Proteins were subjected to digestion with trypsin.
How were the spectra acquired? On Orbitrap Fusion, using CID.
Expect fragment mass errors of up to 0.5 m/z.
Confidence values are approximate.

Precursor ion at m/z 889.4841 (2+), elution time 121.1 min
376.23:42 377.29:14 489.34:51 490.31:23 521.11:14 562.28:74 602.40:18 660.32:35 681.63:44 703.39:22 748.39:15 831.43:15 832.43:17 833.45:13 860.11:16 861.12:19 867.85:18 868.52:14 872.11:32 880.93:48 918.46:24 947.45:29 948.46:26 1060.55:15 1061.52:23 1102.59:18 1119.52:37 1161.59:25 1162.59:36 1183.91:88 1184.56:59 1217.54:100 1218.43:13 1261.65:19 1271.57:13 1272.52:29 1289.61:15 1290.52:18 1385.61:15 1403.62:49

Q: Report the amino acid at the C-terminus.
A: Lysine, written K.

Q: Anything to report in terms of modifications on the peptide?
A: Yes, a TMT 6/10/11-plex tag on K15.

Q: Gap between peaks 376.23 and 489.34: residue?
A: Spacing 113.11 -> leucine or isoleucine (L/I), residue mass 113.08.

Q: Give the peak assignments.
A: 376.23 is y1 +K[+229.1629], 489.34 is y2 +L, 602.40 is y3 +I, 703.39 is y4 +T, 831.43 is y6 +GA, 1060.55 is y8 +ND, 1161.59 is y9 +T, 832.43 is b8, 947.45 is b9 +D, 1289.61 is b13, 1271.57 is b13-H2O, 1272.52 is b13-NH3, 1385.61 is b14-NH3, 377.29 is y1 M+1, 490.31 is y2 M+1

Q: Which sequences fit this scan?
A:
1. DASLMVTNDGATILK[+229.1629] - 99%

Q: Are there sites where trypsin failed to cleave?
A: It has none.

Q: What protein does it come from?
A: T-complex protein 1 subunit beta (CCT2, P78371), residues 58 to 72.